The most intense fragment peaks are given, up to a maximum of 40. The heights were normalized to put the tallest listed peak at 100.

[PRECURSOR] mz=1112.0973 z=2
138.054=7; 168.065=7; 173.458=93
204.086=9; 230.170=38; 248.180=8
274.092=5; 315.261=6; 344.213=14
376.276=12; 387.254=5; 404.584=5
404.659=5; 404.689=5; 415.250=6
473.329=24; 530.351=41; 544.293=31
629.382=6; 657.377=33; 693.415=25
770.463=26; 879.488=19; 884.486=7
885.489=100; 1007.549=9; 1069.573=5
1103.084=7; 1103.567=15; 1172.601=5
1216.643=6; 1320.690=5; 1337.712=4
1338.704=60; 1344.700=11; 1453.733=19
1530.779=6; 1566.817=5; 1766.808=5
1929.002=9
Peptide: [+229.1629]-NAELIDPSFQWYGPK[+229.1629]
Reliability: almost certain
Modified residues: a TMT 6/10/11-plex tag on the N-terminus and a TMT 6/10/11-plex tag on K15 | Elemental formula: C99[13C]8H157N21[15N]2O28 | Calculated monoisotopic mass: 2222.1777 Da | Error: +1.0 ppm | Backbone bonds with an ion: 13 of 14 | Protein match: Zona pellucida-binding protein 1 (ZPBP, Q9BS86) | Species: Homo sapiens | Precursor neutral mass: 2222.180 Da | Order taken from the database: P7-S8
Peaks accounted for: whole tag at 230.170, b1 at 344.213, y1 at 376.276, a2 at 387.254, b2 at 415.250, y2 at 473.329, y3 at 530.351, b3 at 544.293, a4 at 629.382, b4 at 657.377, y4 at 693.415, b5 at 770.463, y5 at 879.488, b6 at 885.489, y6 at 1007.549, b8 at 1069.573, parent-H2O²⁺ at 1103.084, b9 at 1216.643, y9-H2O at 1320.690, y9 at 1338.704, b10 at 1344.700, y10 at 1453.733, b11 at 1530.779, y11 at 1566.817

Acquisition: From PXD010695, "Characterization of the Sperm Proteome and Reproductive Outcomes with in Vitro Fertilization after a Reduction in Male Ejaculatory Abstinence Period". Derived from Homo sapiens. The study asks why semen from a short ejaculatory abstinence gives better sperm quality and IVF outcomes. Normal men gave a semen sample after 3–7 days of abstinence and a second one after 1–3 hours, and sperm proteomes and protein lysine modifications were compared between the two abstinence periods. Experimental condition: material: sperm from semen; clinical group: normal. The protease used was trypsin. Precursors were fragmented using HCD; instrument: Orbitrap Fusion.